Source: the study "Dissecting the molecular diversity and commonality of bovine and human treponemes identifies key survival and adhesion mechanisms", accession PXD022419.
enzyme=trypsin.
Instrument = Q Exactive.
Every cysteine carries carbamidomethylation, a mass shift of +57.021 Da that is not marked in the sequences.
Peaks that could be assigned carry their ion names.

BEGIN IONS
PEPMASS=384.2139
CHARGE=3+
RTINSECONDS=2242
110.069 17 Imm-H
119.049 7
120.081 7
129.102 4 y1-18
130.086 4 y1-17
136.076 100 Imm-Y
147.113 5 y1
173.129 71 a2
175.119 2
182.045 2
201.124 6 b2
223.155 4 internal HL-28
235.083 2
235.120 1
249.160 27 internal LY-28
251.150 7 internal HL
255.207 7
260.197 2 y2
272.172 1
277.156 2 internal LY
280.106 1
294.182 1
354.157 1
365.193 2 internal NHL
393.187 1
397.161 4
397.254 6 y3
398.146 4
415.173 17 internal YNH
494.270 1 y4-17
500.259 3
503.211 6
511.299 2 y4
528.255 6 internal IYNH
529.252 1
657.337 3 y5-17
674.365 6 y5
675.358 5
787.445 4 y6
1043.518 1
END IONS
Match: SLYIYNHLK 0.99
Mods: none; Chemical formula: C55H83N13O14; Calculated monoisotopic mass: 1149.6182 Da; Precursor error: +1.4 ppm; Share of listed intensity explained: 84%; Cleavages seen: 7 of 8; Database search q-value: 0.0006; Protein match: Glycosyl hydrolase (TPE_1945, S6A8U1); Residues: 341-349